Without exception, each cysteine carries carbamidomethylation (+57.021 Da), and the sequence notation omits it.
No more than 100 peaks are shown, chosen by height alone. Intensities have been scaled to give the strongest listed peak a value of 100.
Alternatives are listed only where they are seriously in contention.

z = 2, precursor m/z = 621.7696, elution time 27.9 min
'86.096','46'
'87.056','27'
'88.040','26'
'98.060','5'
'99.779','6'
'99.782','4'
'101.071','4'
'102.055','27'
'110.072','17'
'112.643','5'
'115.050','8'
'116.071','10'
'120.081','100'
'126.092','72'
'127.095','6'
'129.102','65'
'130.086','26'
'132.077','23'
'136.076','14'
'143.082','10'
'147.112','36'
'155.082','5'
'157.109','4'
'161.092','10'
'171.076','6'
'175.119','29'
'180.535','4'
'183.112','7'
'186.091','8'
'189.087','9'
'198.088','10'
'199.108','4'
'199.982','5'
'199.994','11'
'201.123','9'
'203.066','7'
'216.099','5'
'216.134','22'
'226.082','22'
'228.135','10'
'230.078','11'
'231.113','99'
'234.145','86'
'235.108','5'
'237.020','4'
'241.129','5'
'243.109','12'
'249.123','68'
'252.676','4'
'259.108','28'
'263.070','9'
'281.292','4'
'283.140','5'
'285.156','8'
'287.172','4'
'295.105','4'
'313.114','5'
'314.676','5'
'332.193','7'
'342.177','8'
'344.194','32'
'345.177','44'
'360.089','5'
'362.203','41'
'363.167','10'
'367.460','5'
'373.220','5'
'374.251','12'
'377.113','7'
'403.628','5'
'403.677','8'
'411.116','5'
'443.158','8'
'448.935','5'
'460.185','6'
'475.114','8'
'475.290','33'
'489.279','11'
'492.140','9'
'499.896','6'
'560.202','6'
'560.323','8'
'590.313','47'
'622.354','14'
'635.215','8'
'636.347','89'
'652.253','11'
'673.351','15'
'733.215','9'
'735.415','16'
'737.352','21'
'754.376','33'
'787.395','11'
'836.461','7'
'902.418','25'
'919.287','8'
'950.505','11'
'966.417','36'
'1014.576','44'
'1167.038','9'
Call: EFDNM(ox)DIQSK
Conf.: 99%
Also possible: none in contention
Formula: C51H79N13O21S | Calculated monoisotopic mass: 1241.5234 Da | Precursor error: +1.0 ppm | Share of listed intensity explained: 49% | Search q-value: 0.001 | Source protein: Vacuolar assembly/sorting protein D1D2-like protein (Q15EU1) | Residues whose order the peaks leave open: E1-F2, D3-N4
Matched peaks: {"86.096": "imm(L/I)", "87.056": "imm(N)", "88.040": "imm(D)", "101.071": "imm(Q)", "102.055": "a(1)", "120.081": "imm(F)", "129.102": "y(1)-18", "130.086": "y(1)-17", "147.112": "y(1)", "216.134": "y(2)-18", "234.145": "y(2)", "249.123": "a(2)", "259.108": "b(2)-18", "344.194": "y(3)-18", "345.177": "y(3)-17", "362.203": "y(3)", "377.113": "DNM(ox) internal", "475.290": "y(4)", "492.140": "DNM(ox)D internal", "590.313": "y(5)", "635.215": "b(5)-18", "673.351": "y(6)-64", "737.352": "y(6)", "787.395": "y(7)-64", "902.418": "y(8)-64", "966.417": "y(8)"}

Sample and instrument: The sample was sourced from Schistosoma mansoni. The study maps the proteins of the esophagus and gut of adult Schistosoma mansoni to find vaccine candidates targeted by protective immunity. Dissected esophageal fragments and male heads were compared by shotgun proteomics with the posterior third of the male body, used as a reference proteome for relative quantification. Conditions of this sample: material: esophageal fragment; time: adult, 45 days after mouse infection. The proteins had been digested by trypsin.